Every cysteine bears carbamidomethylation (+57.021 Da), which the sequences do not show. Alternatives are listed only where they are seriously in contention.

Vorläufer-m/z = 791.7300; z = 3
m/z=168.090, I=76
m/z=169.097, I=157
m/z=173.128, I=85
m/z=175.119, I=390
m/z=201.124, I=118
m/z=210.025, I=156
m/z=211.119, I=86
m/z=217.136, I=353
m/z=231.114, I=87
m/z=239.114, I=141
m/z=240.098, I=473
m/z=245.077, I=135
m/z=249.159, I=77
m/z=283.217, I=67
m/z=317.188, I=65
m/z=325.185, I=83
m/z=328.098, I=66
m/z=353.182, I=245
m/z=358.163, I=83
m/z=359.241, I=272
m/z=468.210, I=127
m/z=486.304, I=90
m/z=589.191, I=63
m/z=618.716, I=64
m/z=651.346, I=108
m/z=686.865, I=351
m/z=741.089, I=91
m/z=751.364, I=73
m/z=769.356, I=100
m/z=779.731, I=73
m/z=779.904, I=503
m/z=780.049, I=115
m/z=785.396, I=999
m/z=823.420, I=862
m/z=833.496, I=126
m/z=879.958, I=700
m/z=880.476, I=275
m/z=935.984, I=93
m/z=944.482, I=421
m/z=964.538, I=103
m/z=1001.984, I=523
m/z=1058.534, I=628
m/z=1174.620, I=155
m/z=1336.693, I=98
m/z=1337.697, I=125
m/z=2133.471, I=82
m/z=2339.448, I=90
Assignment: QQLDELSWATALAEGERDALR as its M+1 isotope
Conf.: 75%
Also possible: Q(+0.98)QLDELSWATALAEGERDALR [10%]
Deamidation and a 13C precursor both add about 1 Da.
Protein: Synemin (SYNM, O15061)
Observed mass: 2372.168 Da (M+1 peak)
Fragment matches for the leading candidate: 175.119 -> y1; 359.241 -> y3; 651.346 -> y12²⁺; 686.865 -> y13²⁺; 779.904 -> y14²⁺; 823.420 -> y15²⁺; 879.958 -> y16²⁺; 944.482 -> y17²⁺; 1001.984 -> y18²⁺; 1058.534 -> y19²⁺; 239.114 -> b2-H2O; 240.098 -> b2-NH3; 353.182 -> b3-NH3; 468.210 -> b4-NH3; 785.396 -> precursor-H2O³⁺; 173.128 -> LS-CO internal; 201.124 -> LS internal; 245.077 -> DE internal; 358.163 -> LDE internal

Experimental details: Sample from Homo sapiens. The sample: material: saphenous vein tissue; clinical group: varicose vein; extract: 4 M guanidine hydrochloride extract. Digestion protease: trypsin. Fragmentation was carried out by HCD.